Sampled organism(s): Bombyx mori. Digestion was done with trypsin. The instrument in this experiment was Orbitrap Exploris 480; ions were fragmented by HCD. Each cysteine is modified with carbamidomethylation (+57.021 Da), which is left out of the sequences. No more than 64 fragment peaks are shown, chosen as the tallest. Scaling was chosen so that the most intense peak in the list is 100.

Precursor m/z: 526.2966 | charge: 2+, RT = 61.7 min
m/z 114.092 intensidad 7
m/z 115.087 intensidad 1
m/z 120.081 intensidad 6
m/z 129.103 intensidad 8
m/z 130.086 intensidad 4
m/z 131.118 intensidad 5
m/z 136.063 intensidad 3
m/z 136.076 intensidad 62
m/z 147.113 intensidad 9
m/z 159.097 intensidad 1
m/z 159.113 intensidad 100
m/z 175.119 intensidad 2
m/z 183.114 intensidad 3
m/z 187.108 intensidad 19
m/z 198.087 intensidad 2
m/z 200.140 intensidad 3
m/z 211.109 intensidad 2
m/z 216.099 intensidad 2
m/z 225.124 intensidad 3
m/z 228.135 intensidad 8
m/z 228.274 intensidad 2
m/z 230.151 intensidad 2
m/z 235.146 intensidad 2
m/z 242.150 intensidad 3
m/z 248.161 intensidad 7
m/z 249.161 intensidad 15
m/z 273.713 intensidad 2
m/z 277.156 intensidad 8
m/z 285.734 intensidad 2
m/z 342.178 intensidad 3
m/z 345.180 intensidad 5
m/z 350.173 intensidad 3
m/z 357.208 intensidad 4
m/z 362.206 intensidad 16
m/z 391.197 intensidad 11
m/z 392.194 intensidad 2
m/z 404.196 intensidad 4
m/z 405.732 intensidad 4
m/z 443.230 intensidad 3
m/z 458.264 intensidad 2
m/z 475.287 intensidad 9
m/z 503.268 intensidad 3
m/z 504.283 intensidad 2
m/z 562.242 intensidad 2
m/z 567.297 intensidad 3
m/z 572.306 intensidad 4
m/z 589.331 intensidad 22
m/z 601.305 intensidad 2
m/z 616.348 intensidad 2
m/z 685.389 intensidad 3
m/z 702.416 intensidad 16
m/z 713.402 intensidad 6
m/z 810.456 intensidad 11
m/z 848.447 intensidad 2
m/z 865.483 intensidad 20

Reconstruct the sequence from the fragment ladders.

With a charge of 2+, the precursor at m/z 526.2966 amounts to 1050.579 Da as a neutral molecule.

In the y series, reading runs from the C-terminus and begins at water plus a proton (19.018):
y1 147.113: +128.095 = K
y2 248.161: +101.048 = T
y3 362.206: +114.045 = N
y4 475.287: +113.081 = L/I
y5 589.331: +114.044 = N
y6 702.416: +113.085 = L/I
y7 865.483: +163.067 = Y
Step from the final y ion to the whole peptide (MH+): 186.10 = maybe S + V; order not shown

From a start of one proton (1.007), the b ions read from the N-terminal end:
b2 187.108: +186.101 = maybe S + V; order not shown
b3 350.173: +163.065 = Y

Result: [gap 186.101]YLNLNTK, incomplete where a mass is shown. Read L as L or I.

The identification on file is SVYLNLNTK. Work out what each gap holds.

186.101 Da is SV, whose residues add up to 186.100.
The peptide's calculated mass is 1050.571 Da.

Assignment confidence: fairly confident
Fragment annotation: 129.103 y1-18, 130.086 y1-17, 136.076 immonium Y, 147.113 y1, 159.113 a2, 187.108 b2, 198.087 NT-18 internal, 200.140 LN-28 internal, 216.099 NT internal, 228.135 LN internal, 230.151 y2-18, 248.161 y2, 249.161 YL-28 internal, 277.156 YL internal, 342.178 NLN internal, 345.180 y3-17, 350.173 b3, 362.206 y3, 391.197 YLN internal, 458.264 y4-17, 475.287 y4, 504.283 YLNL internal, 572.306 y5-17, 589.331 y5, 685.389 y6-17, 702.416 y6, 848.447 y7-17, 865.483 y7